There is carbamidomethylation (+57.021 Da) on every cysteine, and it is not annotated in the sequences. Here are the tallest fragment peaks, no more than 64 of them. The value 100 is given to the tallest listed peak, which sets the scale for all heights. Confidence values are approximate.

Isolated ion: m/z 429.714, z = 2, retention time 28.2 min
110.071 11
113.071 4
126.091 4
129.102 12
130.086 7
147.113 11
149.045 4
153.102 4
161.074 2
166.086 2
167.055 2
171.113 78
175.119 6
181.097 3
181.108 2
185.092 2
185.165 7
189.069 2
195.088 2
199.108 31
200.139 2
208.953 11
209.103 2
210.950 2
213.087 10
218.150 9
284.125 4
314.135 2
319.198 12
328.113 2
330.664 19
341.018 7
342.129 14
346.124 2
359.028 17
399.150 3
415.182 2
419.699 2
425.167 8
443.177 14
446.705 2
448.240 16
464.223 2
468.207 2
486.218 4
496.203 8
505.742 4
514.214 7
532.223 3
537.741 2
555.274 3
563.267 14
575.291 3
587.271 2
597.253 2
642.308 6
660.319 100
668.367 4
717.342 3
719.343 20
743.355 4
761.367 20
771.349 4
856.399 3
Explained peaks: 129.10 is y1-H2O; 130.09 is y1-NH3; 147.11 is y1; 171.11 is a2; 181.10 is b2-H2O; 185.09 is PD-CO internal; 199.11 is b2; 200.14 is y2-H2O; 213.09 is PD internal; 218.15 is y2; 314.14 is TPD internal; 319.20 is y3; 328.11 is DET-H2O internal; 330.66 is y6^2; 342.13 is PDE internal; 346.12 is DET internal; 443.18 is TPDE internal; 448.24 is y4; 514.21 is PDETA internal; 563.27 is y5; 642.31 is y6-H2O; 660.32 is y6; 743.36 is y7-H2O; 761.37 is y7
Peptide: PTPDETAK (99%)
Mods: none | Formula: C36H59N9O15 | Calculated mass: 857.4131 Da | Bonds covered: 7 of 7 | Species: Dehalobacter restrictus

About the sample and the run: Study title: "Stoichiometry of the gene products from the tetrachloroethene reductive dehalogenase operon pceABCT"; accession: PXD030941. Material from Dehalobacter restrictus was analysed. Proteolytic enzyme: trypsin. Acquisition: HCD on Orbitrap Exploris 480.